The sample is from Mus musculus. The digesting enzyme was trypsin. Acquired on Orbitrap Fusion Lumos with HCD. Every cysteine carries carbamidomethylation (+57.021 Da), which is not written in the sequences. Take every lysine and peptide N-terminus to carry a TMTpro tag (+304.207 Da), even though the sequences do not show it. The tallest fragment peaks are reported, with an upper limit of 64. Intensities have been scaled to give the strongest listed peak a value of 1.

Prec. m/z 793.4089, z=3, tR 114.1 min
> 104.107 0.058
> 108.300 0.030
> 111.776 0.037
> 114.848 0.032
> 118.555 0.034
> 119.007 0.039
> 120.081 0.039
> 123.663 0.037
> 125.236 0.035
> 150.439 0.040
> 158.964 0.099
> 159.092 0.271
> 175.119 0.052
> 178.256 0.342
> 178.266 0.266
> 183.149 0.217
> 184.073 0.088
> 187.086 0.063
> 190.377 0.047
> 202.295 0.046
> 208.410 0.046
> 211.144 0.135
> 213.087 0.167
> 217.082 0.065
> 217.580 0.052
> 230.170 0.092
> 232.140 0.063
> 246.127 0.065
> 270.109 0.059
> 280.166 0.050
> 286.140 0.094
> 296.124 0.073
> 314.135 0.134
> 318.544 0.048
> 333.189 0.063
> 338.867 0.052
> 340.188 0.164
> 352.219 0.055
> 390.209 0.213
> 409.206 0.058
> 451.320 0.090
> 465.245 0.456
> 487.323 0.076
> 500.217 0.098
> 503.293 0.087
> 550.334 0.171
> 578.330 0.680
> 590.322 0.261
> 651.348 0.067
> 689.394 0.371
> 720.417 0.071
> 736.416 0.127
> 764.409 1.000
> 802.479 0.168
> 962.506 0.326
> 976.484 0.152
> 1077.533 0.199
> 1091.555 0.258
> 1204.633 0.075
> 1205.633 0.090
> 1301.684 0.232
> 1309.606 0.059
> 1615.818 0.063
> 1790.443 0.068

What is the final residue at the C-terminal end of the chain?
It is arginine (R).

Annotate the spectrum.
175.119 -> y1 +R | 232.140 -> y2 +G | 333.189 -> y3 +T | 390.209 -> y4 +G | 503.293 -> y5 +L | 590.322 -> y6 +S | 689.394 -> y7 +V | 802.479 -> y8 +I | 962.506 -> y9 +C | 1091.555 -> y10 +E | 1204.633 -> y11 +L | 1301.684 -> y12 +P | 651.348 -> y12++ | 465.245 -> b1 +C | 578.330 -> b2 +I | 764.409 -> b3 +W | 976.484 -> b5 +PD | 1077.533 -> b6 +T | 550.334 -> a2 | 736.416 -> a3 | 183.149 -> int. PL-CO | 211.144 -> int. PL | 213.087 -> int. PD | 217.082 -> int. DT | 296.124 -> int. PDT-H2O | 314.135 -> int. PDT | 340.188 -> int. PLE | 500.217 -> int. WPDT | 159.092 -> imm. W | 1205.633 -> y11 M+1

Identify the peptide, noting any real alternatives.
  CIWPDTPLECIVSLGTGR (confidence 99%)

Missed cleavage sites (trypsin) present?
No missed sites.

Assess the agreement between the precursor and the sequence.
The error is -1.9 ppm, given a calculated m/z of 793.4104.